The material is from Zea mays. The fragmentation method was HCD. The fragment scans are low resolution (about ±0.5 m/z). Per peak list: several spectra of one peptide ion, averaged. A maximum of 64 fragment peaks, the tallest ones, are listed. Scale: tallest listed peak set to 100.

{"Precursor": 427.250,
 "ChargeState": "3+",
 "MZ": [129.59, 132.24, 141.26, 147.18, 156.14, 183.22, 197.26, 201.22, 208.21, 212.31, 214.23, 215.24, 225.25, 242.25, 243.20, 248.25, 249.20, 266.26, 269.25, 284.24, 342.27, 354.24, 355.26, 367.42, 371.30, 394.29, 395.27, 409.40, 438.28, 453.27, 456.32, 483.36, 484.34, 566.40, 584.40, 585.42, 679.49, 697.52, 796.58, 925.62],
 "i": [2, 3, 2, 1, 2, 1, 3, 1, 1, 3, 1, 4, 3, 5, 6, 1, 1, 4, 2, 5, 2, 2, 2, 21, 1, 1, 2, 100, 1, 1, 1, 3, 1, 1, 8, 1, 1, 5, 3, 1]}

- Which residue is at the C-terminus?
  Lysine, K.

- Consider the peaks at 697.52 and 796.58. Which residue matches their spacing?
  The distance between the peaks is 99.06, which fits the residue mass of valine (V), 99.07.

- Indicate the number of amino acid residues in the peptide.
  11 residues in total.

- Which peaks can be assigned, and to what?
  284.24 y2 +HK, 483.36 y4 +AQ, 584.40 y5 +T, 697.52 y6 +L, 796.58 y7 +V, 925.62 y8 +E, 242.25 b2 +LQ, 225.25 b2-NH3, 585.42 y5 13C

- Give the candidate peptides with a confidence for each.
  1. LQLEVLTAQHK	99%